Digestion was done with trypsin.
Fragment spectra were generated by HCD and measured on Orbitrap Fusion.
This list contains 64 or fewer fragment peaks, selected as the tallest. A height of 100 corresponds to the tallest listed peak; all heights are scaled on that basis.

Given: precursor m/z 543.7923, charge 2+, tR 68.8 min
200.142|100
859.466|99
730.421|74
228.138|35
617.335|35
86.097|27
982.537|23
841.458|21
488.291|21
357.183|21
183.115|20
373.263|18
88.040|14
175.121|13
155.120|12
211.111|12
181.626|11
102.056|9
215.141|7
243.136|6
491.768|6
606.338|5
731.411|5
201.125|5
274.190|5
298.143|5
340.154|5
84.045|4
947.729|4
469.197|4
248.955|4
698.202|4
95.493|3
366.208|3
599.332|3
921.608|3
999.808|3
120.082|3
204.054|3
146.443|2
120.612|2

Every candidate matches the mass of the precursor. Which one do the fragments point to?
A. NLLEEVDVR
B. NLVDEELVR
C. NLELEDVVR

C

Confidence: 0.99
Peaks accounted for:
  200.142 a(2)
  859.466 y(7)
  730.421 y(6)
  228.138 b(2)
  617.335 y(5)
  86.097 imm(L/I)
  841.458 y(7)-H2O
  488.291 y(4)
  357.183 b(3)
  373.263 y(3)
  88.040 imm(D)
  175.121 y(1)
  211.111 b(2)-NH3
  102.056 imm(E)
  215.141 int LE-CO
  243.136 int LE
  274.190 y(2)
  340.154 b(3)-NH3
  84.045 imm(E-H2O)